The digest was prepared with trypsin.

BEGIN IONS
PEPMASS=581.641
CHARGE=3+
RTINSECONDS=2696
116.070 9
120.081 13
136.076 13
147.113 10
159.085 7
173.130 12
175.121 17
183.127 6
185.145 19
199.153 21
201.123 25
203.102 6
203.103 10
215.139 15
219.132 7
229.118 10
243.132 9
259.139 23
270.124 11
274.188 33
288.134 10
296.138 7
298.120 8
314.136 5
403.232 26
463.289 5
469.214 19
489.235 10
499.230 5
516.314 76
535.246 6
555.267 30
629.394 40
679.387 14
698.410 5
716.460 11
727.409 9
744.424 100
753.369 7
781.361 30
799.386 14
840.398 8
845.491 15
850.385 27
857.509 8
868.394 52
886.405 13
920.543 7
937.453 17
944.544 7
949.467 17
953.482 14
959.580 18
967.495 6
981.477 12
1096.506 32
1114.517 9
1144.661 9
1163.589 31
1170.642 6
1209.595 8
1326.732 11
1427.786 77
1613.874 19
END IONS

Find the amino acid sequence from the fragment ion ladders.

Converting the precursor at m/z 581.641 (3+) to neutral mass gives 1741.901 Da.

Beginning at water plus a proton (19.018), read the y ions from the C-terminus:
y1 175.121: +156.103 = R
y2 274.188: +99.067 = V
y3 403.232: +129.044 = E
y4 516.314: +113.082 = L/I
y5 629.394: +113.080 = L/I
y6 744.424: +115.030 = D
y7 857.509: +113.085 = L/I
y8 944.544: +87.035 = S
y10 1170.642: +226.098 = maybe E + P; order not shown
y11 1326.732: +156.090 = R
y12 1427.786: +101.054 = T
y13 1613.874: +186.088 = W
Intact peptide (MH+) less the final y ion: 129.03 = E

The b-ion series, read from the N-terminus, with a start of 1.007 (one proton):
b? 799.386: +798.379 = residues left unassigned
b? 886.405: +87.019 = S
b? 1114.517: +228.112 = maybe D + L/I, or E + V, or M + P; order not shown

From these steps alone: EWTR{226.098}SLDLLEVR. L stands for leucine or isoleucine, which have the same mass.

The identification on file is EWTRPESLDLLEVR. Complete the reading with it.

226.098 = PE (calculated 226.095)
The peptide's calculated mass is 1741.900 Da.

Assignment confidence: 99%
Explained peaks: 744.424 y6, 1427.786 y12, 516.314 y4, 868.394 b7-H2O, 629.394 y5, 274.188 y2, 1096.506 b9-H2O, 555.267 b4-H2O, 781.361 b6-H2O, 403.232 y3, 201.123 internal SL, 1613.874 y13, 175.121 y1, 799.386 b6, 886.405 b7, 173.130 internal SL-CO, 981.477 b8-H2O, 1326.732 y11, 288.134 a2, 229.118 internal LD, 727.409 y6-NH3, 1114.517 b9, 1209.595 b10-H2O, 857.509 y7, 298.120 b2-H2O, 944.544 y8, 1170.642 y10, 314.136 internal PES